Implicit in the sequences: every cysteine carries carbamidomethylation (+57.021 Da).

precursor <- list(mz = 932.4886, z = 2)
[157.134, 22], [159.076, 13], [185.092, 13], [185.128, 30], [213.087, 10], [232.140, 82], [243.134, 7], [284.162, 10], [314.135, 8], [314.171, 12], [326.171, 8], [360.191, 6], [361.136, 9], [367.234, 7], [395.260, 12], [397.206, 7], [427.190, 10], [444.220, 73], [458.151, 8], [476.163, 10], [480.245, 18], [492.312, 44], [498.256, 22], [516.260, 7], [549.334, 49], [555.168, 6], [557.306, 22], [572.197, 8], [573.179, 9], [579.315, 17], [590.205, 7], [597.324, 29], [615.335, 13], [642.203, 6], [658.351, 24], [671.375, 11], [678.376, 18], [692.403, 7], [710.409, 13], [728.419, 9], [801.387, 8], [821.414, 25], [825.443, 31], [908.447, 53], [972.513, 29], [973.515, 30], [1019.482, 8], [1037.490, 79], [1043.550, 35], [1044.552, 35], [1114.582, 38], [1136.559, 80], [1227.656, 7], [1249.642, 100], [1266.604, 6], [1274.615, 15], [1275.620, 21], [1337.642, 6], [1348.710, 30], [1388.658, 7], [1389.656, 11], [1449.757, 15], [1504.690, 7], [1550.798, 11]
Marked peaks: y2 +GR at 232.14 | y4 +PD at 444.22 | y5 +L at 557.31 | y6 +T at 658.35 | y7 +Y at 821.41 | y8 +S at 908.45 | y9 +E at 1037.49 | y10 +V at 1136.56 | y11 +L at 1249.64 | y12 +V at 1348.71 | y13 +T at 1449.76 | y14 +T at 1550.80 | b2 +AL at 185.13 | b3 +E at 314.17 | b5 +TT at 516.26 | b6 +V at 615.34 | b7 +L at 728.42 | y4-17 at 427.19 | y9-18 at 1019.48 | b4-18 at 397.21 | b5-18 at 498.26 | b6-18 at 597.32 | b7-18 at 710.41 | a2 at 157.13 | PD-28 internal at 185.09 | PD internal at 213.09 | LE internal at 243.13 | LPD internal at 326.17
Match: ALETTVLVESYTLPDGR
Match confidence: 0.99
Molecular formula: C82H134N20O29; Theoretical neutral mass: 1862.9626 Da; Share of listed intensity explained: 59%; Bond coverage: 13 of 16; Protein match: Actin-related protein 2 (ACTR2, P61160); Position in protein: 234-250; Measured neutral mass: 1862.963 Da

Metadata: Taxonomy: Homo sapiens. Recorded for this sample: strain: HCA2-hTert; material: primary fibroblasts; genotype: wild type; treatment: heavy SILAC labeling (13C6 Arg, 13C6 Lys); time: 4 days of labeling; medium: SILAC MEM with 15% dialyzed FBS; setting: confluent quiescent culture; fraction: 4. Fragmentation was done with HCD.